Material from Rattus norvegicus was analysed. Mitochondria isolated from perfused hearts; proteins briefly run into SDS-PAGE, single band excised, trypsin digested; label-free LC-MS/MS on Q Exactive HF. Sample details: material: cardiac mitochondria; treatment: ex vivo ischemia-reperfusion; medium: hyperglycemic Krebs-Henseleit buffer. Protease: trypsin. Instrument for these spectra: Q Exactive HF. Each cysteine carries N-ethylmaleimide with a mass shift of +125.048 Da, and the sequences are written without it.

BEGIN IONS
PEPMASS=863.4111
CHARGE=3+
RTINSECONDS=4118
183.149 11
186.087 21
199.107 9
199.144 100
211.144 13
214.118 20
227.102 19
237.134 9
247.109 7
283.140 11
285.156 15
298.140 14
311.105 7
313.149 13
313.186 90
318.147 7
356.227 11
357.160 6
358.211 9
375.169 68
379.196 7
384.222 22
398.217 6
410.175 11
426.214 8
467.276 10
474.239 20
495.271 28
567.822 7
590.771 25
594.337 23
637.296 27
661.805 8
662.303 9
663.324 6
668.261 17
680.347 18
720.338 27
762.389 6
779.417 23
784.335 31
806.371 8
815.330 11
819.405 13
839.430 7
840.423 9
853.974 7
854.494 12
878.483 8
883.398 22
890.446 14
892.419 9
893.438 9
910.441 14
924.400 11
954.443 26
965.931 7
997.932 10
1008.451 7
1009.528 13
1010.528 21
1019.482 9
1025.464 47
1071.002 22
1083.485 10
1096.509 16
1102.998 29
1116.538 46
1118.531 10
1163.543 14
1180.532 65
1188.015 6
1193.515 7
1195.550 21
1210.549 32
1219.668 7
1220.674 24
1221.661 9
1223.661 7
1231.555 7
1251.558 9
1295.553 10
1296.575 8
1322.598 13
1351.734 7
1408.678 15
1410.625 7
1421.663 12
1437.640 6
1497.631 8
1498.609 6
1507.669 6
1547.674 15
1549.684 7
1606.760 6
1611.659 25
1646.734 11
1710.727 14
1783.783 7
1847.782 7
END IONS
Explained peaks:
* 375.169 = y2 +CK
* 474.239 = y3 +V
* 637.296 = y4 +Y
* 784.335 = y5 +M(ox)
* 883.398 = y6 +V
* 954.443 = y7 +A
* 1083.485 = y8 +E
* 1180.532 = y9 +P
* 590.771 = y9(2+)
* 1295.553 = y10 +D
* 1497.631 = y12 +SD
* 1611.659 = y13 +N
* 1710.727 = y14 +V
* 1847.782 = y15 +H
* 924.400 = y15(2+)
* 997.932 = y16(2+) +F
* 1102.998 = y18(2+) +PI
* 1195.550 = y20(2+) +NA
* 199.144 = b2 +VV
* 313.186 = b3 +N
* 384.222 = b4 +A
* 878.483 = b8
* 1408.678 = b13
* 357.160 = y2-18
* 720.338 = y5-64
* 819.405 = y6-64
* 890.446 = y7-64
* 1019.482 = y8-64
* 1116.538 = y9-64
* 1231.555 = y10-64
* 1646.734 = y14-64
* 1783.783 = y15-64
* 965.931 = y16-64(2+)
* 1071.002 = y18-64(2+)
* 1163.543 = y20-64(2+)
* 356.227 = a4
* 183.149 = int PI-28
* 186.087 = int NA
* 199.107 = int PE-28
* 211.144 = int PI
* 214.118 = int VN
* 227.102 = int PE
* 237.134 = int HV
* 247.109 = int VM(ox)
* 283.140 = int NAP
* 285.156 = int VNA
* 298.140 = int PEA
* 311.105 = int M(ox)Y
* 318.147 = int AVM(ox)
* 358.211 = int PIF
* 398.217 = int IFH
* 410.175 = int VM(ox)Y
* 495.271 = int PIFH
* 594.337 = int PIFHV
Rank 1: VVNAPIFHVNSDDPEAVM(ox)YVCK
Estimated confidence: 0.99
Next best: none
Modifications: oxidation on M18; Elemental formula: C115H174N28O36S2; Precursor mass error: +1.1 ppm; Intensity explained: 68%; Bond coverage: 17 of 21; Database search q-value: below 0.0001; Protein match: 2-oxoglutarate dehydrogenase complex component E1 (Ogdh, Q5XI78); Location: 467-488; Organism: Rattus norvegicus; Precursor neutral mass: 2587.211 Da